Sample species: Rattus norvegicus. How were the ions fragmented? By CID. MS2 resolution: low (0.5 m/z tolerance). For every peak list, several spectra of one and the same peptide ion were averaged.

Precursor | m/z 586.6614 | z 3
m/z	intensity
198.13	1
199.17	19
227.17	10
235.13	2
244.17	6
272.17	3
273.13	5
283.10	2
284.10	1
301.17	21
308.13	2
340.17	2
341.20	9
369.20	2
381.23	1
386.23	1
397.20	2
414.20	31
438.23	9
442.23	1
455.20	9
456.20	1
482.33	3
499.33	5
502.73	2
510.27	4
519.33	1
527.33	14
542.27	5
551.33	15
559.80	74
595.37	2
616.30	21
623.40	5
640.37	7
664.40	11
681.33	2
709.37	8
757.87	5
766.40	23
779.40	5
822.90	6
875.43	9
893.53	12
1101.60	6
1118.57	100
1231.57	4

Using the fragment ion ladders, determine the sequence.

Charge 3+ and m/z 586.6614 put the neutral mass of the precursor at 1756.962 Da.

The y series is read from the C-terminus and starts from water plus a proton (19.018):
y2 244.17: +225.15 = a gap (could be K/Q + P, in either order)
y3 381.23: +137.06 = H
y4 438.23: +57.00 = G
y5 551.33: +113.10 = L/I
y6 664.40: +113.07 = L/I
y7 779.40: +115.00 = D
y8 893.53: +114.13 = N
y10 1118.57: +225.04 = a gap (could be K/Q + P, in either order)
y11 1231.57: +113.00 = L/I
Beyond the last y ion, up to the whole peptide (MH+): 526.40 = a gap of unknown composition

With a proton (1.007) as the starting point, the b ladder from the N-terminus reads:
b2 227.17: +226.16 = a gap (could be E + P, or L/I + L/I, in either order)
b3 341.20: +114.03 = N
b4 527.33: +186.13 = W
b5 640.37: +113.04 = L/I

From these steps alone: (226.16 Da)NWL(225.04 Da)NDLLGH(225.15 Da). Each L may be isoleucine.

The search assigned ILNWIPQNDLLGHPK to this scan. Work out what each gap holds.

IL weighs 226.168, for the gap of 226.16.
PQ weighs 225.111, for the gap of 225.04.
PK weighs 225.148, for the gap of 225.15.
Its calculated mass is 1756.962 Da, and the precursor gives 1756.962.

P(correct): 99%
Identified fragments: y(2) at 244.17 | y(3) at 381.23 | y(4) at 438.23 | y(5) at 551.33 | y(6) at 664.40 | y(7) at 779.40 | y(8) at 893.53 | y(10) at 1118.57 | y(10)^2 at 559.80 | y(11) at 1231.57 | y(11)^2 at 616.30 | y(13)^2 at 766.40 | y(14)^2 at 822.90 | b(2) at 227.17 | b(3) at 341.20 | b(4) at 527.33 | b(5) at 640.37 | y(8)-H2O at 875.43 | y(10)-NH3 at 1101.60 | b(4)-NH3 at 510.27 | b(5)-NH3 at 623.40 | b(10)-H2O^2 at 595.37 | a(2) at 199.17 | a(4) at 499.33